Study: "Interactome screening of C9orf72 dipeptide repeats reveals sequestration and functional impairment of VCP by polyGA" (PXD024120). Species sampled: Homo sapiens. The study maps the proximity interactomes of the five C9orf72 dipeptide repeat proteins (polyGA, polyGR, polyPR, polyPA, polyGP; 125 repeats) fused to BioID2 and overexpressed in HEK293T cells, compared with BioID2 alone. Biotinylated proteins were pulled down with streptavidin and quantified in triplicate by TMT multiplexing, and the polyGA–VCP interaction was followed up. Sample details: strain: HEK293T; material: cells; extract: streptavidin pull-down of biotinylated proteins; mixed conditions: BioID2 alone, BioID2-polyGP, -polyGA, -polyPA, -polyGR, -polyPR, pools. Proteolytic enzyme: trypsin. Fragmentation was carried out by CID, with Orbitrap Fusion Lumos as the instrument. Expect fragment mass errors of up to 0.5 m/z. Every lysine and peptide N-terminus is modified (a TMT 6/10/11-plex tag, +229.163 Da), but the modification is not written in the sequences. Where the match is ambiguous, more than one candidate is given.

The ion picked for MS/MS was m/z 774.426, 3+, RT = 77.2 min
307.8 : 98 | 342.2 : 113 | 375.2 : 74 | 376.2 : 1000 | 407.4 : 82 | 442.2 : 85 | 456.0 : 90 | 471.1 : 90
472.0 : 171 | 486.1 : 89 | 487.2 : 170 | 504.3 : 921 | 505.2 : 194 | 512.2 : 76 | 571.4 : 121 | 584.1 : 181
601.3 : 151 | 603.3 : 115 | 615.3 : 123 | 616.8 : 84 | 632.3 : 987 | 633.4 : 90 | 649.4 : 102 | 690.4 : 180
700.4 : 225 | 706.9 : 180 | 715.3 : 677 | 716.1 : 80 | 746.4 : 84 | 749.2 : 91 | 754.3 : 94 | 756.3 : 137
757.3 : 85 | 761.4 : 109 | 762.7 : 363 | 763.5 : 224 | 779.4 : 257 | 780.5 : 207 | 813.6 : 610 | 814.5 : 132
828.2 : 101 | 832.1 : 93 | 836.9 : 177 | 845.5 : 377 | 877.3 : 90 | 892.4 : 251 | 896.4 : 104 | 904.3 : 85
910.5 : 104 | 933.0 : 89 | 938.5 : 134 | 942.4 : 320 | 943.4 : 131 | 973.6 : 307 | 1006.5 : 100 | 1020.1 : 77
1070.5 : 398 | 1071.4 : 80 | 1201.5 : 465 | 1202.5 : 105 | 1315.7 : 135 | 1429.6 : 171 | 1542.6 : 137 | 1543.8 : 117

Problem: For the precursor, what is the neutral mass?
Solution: 2320.256 Da; that is (m/z − 1.00728) times 3.

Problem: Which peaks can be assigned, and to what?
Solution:
- 376.2: y1 +K
- 504.3: y2 +Q
- 632.3: y3 +Q
- 779.4: y4 +F
- 892.4: y5 +L
- 1006.5: y6 +N
- 690.4: y9²⁺ +QMN
- 442.2: b2 +LV
- 571.4: b3 +E
- 700.4: b4 +E
- 813.6: b5 +I
- 407.4: b5²⁺
- 942.4: b6 +E
- 1070.5: b7 +Q
- 1201.5: b8 +M
- 601.3: b8²⁺
- 1315.7: b9 +N
- 1429.6: b10 +N
- 715.3: b10²⁺
- 1542.6: b11 +L
- 845.5: b12²⁺ +F
- 973.6: b14²⁺ +QQ
- 487.2: y2-NH3
- 615.3: y3-NH3
- 761.4: y4-H2O
- 649.4: b9-H2O²⁺
- 762.7: b11-H2O²⁺
- 505.2: y2 iso1
- 633.4: y3 iso1
- 814.5: b5 iso1
- 943.4: b6 iso1
- 1071.4: b7 iso1
- 1202.5: b8 iso1
- 1543.8: b11 iso1

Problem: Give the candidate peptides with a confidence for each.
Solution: LVEEIEQMNNLFQQK (secure)

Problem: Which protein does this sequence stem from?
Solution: Apoptosis-stimulating of p53 protein 2 (TP53BP2, Q13625), residues 210 to 224.

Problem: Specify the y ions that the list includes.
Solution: y1, y2, y3, y4, y5, y6 and y9.

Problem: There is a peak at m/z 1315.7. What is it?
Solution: The peak at m/z 1315.7 is the ion b9, which here means the first 9 residues (LVEEIEQMN), charge 1+.